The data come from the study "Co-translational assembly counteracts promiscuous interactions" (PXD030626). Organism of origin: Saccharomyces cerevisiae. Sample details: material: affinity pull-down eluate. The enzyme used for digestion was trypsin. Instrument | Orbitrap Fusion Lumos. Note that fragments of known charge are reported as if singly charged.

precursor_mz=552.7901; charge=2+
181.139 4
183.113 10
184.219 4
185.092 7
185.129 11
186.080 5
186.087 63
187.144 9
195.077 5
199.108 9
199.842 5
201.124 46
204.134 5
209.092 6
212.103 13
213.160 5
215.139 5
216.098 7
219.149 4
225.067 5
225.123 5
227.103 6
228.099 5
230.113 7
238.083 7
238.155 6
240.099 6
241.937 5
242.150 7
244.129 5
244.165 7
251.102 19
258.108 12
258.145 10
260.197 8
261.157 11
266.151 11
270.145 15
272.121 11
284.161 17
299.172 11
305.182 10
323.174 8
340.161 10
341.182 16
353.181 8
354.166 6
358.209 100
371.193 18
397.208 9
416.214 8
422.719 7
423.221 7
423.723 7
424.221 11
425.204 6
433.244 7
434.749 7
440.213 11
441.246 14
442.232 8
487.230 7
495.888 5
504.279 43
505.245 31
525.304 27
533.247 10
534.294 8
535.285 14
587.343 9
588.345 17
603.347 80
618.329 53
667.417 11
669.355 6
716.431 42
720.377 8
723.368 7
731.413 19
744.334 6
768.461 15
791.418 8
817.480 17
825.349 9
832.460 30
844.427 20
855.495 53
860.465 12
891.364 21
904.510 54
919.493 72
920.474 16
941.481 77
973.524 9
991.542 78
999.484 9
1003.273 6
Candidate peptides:
1) GQSTLLM(ox)PNK | 99%
Mods: oxidation on M7
Elemental formula: C46H81N13O16S
Monoisotopic mass: 1103.5645 Da
Mass error: +1.0 ppm
Bonds covered: 7 of 9
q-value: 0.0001
Protein match: Eukaryotic peptide chain release factor GTP-binding subunit (SUP35, P05453)
Location: 517-526
Taxon: Saccharomyces cerevisiae
Order not shown by the fragments: G1-Q2, N9-K10
Fragment annotation: b2 at 186.087, y2-NH3 at 244.129, y2 at 261.157, y3-NH3 at 341.182, y3 at 358.209, y4-CH4SO at 441.246, y4 at 505.245, y5 at 618.329, y6-CH4SO at 667.417, y6 at 731.413, y7-CH4SO at 768.461, y7 at 832.460, b8 at 844.427, y8-CH4SO at 855.495, y8 at 919.493